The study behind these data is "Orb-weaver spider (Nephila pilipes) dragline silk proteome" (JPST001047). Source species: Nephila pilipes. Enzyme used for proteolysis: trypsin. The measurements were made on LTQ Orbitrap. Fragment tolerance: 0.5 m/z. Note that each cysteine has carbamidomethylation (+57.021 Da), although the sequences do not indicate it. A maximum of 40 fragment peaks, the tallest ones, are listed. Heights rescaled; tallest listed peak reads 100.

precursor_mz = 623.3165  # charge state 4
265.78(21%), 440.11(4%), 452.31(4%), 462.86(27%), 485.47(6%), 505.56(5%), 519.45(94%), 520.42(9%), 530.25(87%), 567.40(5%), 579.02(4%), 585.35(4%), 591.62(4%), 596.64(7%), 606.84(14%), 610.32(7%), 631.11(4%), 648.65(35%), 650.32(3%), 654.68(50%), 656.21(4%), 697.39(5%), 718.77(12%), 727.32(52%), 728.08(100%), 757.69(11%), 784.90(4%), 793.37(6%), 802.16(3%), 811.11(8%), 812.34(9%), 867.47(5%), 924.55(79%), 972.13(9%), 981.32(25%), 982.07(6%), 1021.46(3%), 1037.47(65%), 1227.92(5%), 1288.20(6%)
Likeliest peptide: IPSGGGGGGGLNIPSGGGGGGGLNIPSGGGR, uncertain
What each peak is: y6^2+ = 265.78, b12^2+ = 462.86, b13^2+ = 519.45, y6 = 530.25, y15^2+ = 606.84, b10 = 697.39, y18-H2O^2+ or y18-NH3^2+ = 718.77, y18^2+ = 727.32, y8 = 757.69, b22-H2O^2+ = 802.16, b22^2+ = 811.11, b23^2+ = 867.47, b12 or b24^2+ = 924.55, b25-H2O^2+ = 972.13, b25^2+ = 981.32, b13 = 1037.47